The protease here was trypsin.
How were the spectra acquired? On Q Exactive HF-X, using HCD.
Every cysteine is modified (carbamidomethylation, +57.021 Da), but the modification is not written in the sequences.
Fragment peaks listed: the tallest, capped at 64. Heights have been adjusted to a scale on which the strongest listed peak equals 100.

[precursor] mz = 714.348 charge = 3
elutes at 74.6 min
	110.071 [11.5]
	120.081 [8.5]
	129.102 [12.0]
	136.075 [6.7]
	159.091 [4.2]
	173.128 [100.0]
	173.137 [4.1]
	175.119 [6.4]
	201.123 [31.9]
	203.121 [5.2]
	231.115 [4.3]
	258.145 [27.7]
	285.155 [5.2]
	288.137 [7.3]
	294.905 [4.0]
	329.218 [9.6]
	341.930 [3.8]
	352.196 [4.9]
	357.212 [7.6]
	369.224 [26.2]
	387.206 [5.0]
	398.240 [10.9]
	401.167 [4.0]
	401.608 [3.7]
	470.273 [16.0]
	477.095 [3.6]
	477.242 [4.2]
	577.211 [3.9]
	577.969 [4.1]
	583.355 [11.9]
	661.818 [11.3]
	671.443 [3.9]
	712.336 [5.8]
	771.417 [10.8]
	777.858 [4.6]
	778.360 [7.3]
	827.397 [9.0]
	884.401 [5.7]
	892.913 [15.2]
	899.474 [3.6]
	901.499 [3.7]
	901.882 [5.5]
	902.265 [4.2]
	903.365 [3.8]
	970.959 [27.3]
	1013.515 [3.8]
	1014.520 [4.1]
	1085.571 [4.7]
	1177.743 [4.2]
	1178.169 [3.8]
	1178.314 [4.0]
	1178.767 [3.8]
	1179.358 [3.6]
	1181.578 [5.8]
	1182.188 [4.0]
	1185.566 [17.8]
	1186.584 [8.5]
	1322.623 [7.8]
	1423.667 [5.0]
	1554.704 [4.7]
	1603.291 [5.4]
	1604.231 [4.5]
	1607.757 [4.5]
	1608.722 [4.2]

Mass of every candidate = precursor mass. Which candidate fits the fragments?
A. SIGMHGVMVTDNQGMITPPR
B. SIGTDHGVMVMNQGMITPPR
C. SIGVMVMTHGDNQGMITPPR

The answer is SIGVMVMTHGDNQGMITPPR, option C. Matched b and y fragment ions: 10 for A, 10 for B and 20 for C.

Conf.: 99%
Interpreted peaks: 173.128 -> a_2+ | 201.123 -> b_2+ | 258.145 -> b_3+ | 970.959 -> y_18++ | 369.224 -> y_3+ | 1185.566 -> y_11+ | 470.273 -> y_4+ | 892.913 -> y_16++ | 583.355 -> y_5+ | 110.071 -> immonium H | 661.818 -> y_12++ | 771.417 -> y_7+ | 329.218 -> a_4+ | 827.397 -> y_15++ | 1322.623 -> y_12+ | 357.212 -> b_4+ | 778.360 -> y_14++ M+1 | 288.137 -> internal GVM | 175.119 -> y_1+ | 712.336 -> y_13++ | 884.401 -> y_16-NH3++ | 203.121 -> internal VM-CO | 387.206 -> internal GVMV | 1423.667 -> y_13+ | 352.196 -> y_3-NH3+ | 1554.704 -> y_14+ | 777.858 -> y_14++ | 231.115 -> internal VM | 1014.520 -> y_9+ M+1 | 1013.515 -> y_9+ | 899.474 -> y_8+